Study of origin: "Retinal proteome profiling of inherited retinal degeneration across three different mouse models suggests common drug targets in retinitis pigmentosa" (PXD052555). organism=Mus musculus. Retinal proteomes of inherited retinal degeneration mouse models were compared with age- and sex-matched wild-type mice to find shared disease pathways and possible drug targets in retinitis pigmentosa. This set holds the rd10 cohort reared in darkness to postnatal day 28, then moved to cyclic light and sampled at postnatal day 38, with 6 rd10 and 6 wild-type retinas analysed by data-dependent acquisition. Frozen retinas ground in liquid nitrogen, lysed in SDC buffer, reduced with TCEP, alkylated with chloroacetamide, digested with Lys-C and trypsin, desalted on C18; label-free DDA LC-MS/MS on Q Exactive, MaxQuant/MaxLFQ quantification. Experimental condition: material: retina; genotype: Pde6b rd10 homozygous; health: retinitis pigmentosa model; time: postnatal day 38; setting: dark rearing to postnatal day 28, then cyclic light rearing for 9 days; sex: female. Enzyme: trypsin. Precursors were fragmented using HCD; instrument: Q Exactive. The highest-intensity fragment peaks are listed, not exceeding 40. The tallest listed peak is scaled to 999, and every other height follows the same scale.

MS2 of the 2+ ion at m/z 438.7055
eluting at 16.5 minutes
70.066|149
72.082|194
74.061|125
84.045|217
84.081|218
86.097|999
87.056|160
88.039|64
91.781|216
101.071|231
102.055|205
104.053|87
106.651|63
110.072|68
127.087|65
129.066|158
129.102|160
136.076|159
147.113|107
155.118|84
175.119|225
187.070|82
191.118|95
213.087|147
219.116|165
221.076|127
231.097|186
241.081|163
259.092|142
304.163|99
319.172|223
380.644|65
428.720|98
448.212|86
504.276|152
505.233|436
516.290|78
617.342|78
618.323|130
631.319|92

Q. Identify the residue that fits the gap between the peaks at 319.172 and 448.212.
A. Difference 129.040, in line with glutamate (E) (residue mass 129.043).

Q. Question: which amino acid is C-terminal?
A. R = arginine.

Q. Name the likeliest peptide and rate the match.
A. {"EELGEGSR": "very strong, 99%"}

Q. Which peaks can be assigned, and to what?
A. 84.045 is immonium E-H2O, 86.097 is immonium L/I, 102.055 is a1+, 175.119 is y1+, 187.070 is GE internal, 231.097 is a2+, 241.081 is b2-H2O+, 259.092 is b2+, 319.172 is y3+, 448.212 is y4+, 505.233 is y5+, 618.323 is y6+

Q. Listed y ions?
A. y1, y3, y4, y5 and y6.